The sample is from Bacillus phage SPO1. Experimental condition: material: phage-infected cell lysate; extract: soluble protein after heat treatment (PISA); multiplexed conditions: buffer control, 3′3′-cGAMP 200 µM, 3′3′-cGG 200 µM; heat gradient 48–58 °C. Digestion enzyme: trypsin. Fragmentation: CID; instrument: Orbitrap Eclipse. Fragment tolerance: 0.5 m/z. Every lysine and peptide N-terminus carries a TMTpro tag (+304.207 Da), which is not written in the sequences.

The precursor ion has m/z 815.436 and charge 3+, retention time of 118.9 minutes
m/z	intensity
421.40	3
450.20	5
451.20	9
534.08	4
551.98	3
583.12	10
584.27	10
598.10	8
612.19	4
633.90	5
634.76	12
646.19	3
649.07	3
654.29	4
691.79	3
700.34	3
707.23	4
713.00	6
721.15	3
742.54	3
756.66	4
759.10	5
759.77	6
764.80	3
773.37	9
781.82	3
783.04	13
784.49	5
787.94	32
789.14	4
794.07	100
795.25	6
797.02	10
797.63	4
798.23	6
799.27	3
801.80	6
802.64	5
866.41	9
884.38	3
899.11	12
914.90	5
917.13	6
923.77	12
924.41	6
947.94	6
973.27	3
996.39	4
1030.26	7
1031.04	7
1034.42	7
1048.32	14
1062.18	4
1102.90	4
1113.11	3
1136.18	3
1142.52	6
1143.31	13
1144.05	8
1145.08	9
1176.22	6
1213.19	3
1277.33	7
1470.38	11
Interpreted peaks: y1+ +K 451.20; y2+ +M(ox) 598.10; y3+ +D 713.00; y5+ +GE 899.11; y6+ +Y 1062.18; y8+ +GG 1176.22; y9+ +T 1277.33; b3+ +EIV 646.19; b8++ 584.27; b9++ +T 634.76; b11++ +GG 691.79; b12++ +Y 773.37; b13++ +G 801.80; b14++ +E 866.41; b15++ +D 923.77
Possible identities:
1) EIVLTGIHTGGYGEDM(ox)K - 99%
Modifications: oxidation on M16; Chemical formula: C95[13C]14H176N22[15N]4O34S; Explained intensity: 23%; Backbone bonds with an ion: 9 of 16; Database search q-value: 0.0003; Measured neutral mass: 2443.286 Da; Order not fixed by the main ion series: E1-V3, L4-H8